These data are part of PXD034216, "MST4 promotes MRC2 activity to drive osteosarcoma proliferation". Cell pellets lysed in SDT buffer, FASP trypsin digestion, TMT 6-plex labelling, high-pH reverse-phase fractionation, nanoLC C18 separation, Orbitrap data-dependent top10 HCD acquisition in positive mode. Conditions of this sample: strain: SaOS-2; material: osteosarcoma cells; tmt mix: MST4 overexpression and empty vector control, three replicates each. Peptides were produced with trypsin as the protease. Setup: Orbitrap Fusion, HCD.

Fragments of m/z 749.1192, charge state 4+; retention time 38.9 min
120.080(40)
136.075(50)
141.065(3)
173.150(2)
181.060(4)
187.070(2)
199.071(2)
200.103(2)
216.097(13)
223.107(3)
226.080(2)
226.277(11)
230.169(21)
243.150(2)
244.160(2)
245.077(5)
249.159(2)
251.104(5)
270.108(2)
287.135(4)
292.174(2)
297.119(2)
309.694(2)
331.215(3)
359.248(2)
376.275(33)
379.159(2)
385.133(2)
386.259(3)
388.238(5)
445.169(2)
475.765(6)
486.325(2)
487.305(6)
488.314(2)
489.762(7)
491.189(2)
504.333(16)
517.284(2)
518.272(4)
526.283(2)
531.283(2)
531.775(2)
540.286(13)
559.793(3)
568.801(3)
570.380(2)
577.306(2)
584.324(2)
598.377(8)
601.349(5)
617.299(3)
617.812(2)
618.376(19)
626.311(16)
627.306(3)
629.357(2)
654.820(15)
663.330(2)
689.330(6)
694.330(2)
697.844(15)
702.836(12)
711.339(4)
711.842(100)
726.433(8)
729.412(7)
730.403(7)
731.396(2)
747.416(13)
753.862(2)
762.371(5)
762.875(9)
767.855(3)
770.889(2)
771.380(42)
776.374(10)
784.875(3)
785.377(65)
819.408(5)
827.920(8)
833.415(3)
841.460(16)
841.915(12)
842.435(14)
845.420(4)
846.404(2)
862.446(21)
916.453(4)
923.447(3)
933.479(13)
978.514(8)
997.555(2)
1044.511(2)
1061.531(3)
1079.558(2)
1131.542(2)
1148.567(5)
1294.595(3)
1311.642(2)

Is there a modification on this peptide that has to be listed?
Yes, the following: a TMT 6/10/11-plex tag on the N-terminus and a TMT 6/10/11-plex tag on K23.

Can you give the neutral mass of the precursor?
2992.448 Da, i.e. (m/z − 1.00728) × 4.

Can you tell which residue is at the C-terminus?
That is lysine (K).

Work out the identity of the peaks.
376.275 (y1 +K(tmt)); 504.333 (y2 +Q); 618.376 (y3 +N); 309.694 (y3(2+)); 747.416 (y4 +E); 862.446 (y5 +D); 933.479 (y6 +A); 1061.531 (y7 +Q); 1148.567 (y8 +S); 1311.642 (y9 +Y); 331.215 (b1 +(tmt)-T); 388.238 (b2 +G); 598.377 (b4 +PI); 726.433 (b5 +Q); 841.460 (b6 +D); 978.514 (b7 +H); 489.762 (b7(2+)); 1079.558 (b8 +T); 540.286 (b8(2+)); 568.801 (b9(2+) +G); 626.311 (b10(2+) +D); 654.820 (b11(2+) +G); 711.842 (b12(2+) +N); 785.377 (b13(2+) +F); 841.915 (b14(2+) +I); 923.447 (b15(2+) +Y); 359.248 (y1-NH3); 486.325 (y2-H2O); 487.305 (y2-NH3); 244.160 (y2-NH3(2+)); 601.349 (y3-NH3); 729.412 (y4-H2O); 845.420 (y5-NH3); 916.453 (y6-NH3); 1044.511 (y7-NH3); 1131.542 (y8-NH3); 1294.595 (y9-NH3); 531.775 (b8-NH3(2+)); 559.793 (b9-H2O(2+)); 617.299 (b10-H2O(2+)); 702.836 (b12-H2O(2+)); 776.374 (b13-H2O(2+)); 833.415 (b14-NH3(2+)); 570.380 (a4); 187.070 (AD internal); 200.103 (QA internal); 216.097 (SQ internal); 223.107 (YS-CO internal); 245.077 (DE internal); 251.104 (YS internal); 287.135 (SQA internal); 379.159 (YSQ internal); 120.080 (F immonium); 136.075 (Y immonium); 230.169 (intact tag)

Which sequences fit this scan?
(tmt)-TGPIQDHTGDGNFIYSQADENQK(tmt) (confidence 99%)

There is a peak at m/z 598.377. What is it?
m/z 598.377 is identified as b4, representing the first 4 residues (TGPI), charge 1+.

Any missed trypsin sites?
The peptide contains none.

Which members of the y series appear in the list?
y1, y2, y3, y4, y5, y6, y7, y8 and y9.

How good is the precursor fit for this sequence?
By calculation the m/z is 749.1215, which means an error of -3.1 ppm.